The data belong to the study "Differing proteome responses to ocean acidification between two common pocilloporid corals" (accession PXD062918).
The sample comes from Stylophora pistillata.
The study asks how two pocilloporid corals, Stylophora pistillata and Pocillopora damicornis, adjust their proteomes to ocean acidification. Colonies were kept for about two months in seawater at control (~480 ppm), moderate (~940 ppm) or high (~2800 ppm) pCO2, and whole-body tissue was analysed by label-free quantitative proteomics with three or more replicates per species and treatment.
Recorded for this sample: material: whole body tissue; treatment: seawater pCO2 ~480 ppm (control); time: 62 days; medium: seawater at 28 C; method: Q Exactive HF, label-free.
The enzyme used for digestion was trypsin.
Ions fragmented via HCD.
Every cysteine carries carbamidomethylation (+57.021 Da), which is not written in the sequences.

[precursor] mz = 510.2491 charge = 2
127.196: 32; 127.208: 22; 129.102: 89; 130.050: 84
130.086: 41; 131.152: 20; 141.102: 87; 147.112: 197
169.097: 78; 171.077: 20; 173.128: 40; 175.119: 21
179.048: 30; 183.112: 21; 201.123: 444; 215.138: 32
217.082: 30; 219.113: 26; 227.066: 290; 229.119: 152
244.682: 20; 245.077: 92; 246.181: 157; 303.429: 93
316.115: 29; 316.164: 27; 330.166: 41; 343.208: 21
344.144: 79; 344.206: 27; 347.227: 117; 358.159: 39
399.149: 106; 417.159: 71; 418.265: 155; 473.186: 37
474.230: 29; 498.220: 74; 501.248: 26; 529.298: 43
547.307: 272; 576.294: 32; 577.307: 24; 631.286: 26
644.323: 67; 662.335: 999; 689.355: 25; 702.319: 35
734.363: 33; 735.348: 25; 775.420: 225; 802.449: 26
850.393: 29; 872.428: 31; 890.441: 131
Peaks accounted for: y1 at 147.11 | y2 at 246.18 | y3 at 347.23 | y4 at 418.27 | y5 at 547.31 | y6 at 662.34 | y7 at 775.42 | y8 at 890.44 | b1 at 130.05 | b2 at 245.08 | b3 at 358.16 | b4 at 473.19 | y1-18 at 129.10 | y1-17 at 130.09 | y4-17^2 at 201.12 | y5-18 at 529.30 | y6-18 at 644.32 | y8-18 at 872.43 | b2-18 at 227.07 | a2 at 217.08 | a3 at 330.17 | internal-DL at 229.12 | internal-DEA at 316.12 | internal-DLD at 344.14 | internal-DEAT at 417.16
Proposed peptide: [+42.0106]-SDLDEATVK [99%]
PTMs: acetylation on the N-terminus; Elemental formula: C42H70N10O19; Monoisotopic mass: 1018.4819 Da; Precursor mass error: +1.7 ppm